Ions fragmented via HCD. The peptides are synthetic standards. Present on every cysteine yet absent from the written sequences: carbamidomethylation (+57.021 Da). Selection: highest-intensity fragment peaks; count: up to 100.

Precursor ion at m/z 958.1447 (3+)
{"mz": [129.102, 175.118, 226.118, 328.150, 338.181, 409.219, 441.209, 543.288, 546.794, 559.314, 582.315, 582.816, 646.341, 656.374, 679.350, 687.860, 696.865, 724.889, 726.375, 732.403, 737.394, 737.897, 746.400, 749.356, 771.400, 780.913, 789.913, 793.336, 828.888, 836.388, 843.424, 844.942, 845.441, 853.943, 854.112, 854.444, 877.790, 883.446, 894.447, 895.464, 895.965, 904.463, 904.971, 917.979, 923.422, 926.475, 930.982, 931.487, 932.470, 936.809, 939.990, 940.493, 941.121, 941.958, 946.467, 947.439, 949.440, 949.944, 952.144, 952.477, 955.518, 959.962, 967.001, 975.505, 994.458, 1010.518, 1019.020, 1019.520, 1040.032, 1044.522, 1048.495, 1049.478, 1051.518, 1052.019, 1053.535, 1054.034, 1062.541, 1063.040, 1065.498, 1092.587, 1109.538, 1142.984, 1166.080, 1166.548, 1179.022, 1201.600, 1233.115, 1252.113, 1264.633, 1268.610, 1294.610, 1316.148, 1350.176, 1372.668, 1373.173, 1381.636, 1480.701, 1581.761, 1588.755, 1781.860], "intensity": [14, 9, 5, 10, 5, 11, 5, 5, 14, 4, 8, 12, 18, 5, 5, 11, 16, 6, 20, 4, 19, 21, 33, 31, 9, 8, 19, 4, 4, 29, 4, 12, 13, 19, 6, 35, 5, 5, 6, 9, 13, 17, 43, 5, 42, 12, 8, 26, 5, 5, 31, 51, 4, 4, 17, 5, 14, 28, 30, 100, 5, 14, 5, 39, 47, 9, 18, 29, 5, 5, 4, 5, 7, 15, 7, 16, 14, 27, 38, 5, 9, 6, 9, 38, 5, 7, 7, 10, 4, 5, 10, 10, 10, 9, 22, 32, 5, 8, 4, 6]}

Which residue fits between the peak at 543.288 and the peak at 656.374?
The separation is 113.086, consistent with leucine or isoleucine (L/I) at residue mass 113.084.

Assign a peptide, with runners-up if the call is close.
KNQTALDALHAQTVSQTAASSPQDAYR, 0.99

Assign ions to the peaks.
y1 = 175.118, y2 = 338.181, y3 = 409.219, y6 = 749.356, y7 = 836.388, y8 = 923.422, y9 = 994.458, y10 = 1065.498, y11 = 1166.548, y12 = 1294.610, y13 = 1381.636, y14 = 1480.701, y15 = 1581.761, y20++ = 1051.518, y26++ = 1372.668, b5 = 543.288, b6 = 656.374, b7 = 771.400, b9 = 955.518, b10 = 1092.587, b10++ = 546.794, b11++ = 582.315, b12++ = 646.341, b13++ = 696.865, b14++ = 746.400, b15++ = 789.913, b16++ = 853.943, b17++ = 904.463, b18++ = 939.990, b19++ = 975.505, b20++ = 1019.020, b21++ = 1062.541, b2-NH3 = 226.118, b13-H2O++ = 687.860, b14-H2O++ = 737.394, b15-H2O++ = 780.913, b16-H2O++ = 844.942, b16-NH3++ = 845.441, b17-H2O++ = 895.464, b17-NH3++ = 895.965, b18-H2O++ = 930.982, b19-NH3++ = 967.001, b20-NH3++ = 1010.518, b21-H2O++ = 1053.535, b21-NH3++ = 1054.034, b23-H2O++ = 1166.080, precursor-H2O+++ = 952.144, precursor-NH3+++ = 952.477, b14-H2O++ iso1 = 737.897, b16++ iso1 = 854.444, b18++ iso1 = 940.493, b20++ iso1 = 1019.520, y20++ iso1 = 1052.019, b21++ iso1 = 1063.040, y26++ iso1 = 1373.173

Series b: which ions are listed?
b5, b6, b7, b9, b10, b11, b12, b13, b14, b15, b16, b17, b18, b19, b20 and b21.

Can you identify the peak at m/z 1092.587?
For m/z 1092.587, the assignment is b10: the first 10 residues (KNQTALDALH), charge 1+.

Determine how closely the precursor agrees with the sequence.
Error in ppm: +0.4 (calculated m/z 958.1443).

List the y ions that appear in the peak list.
y1, y2, y3, y6, y7, y8, y9, y10, y11, y12, y13, y14, y15, y20 and y26.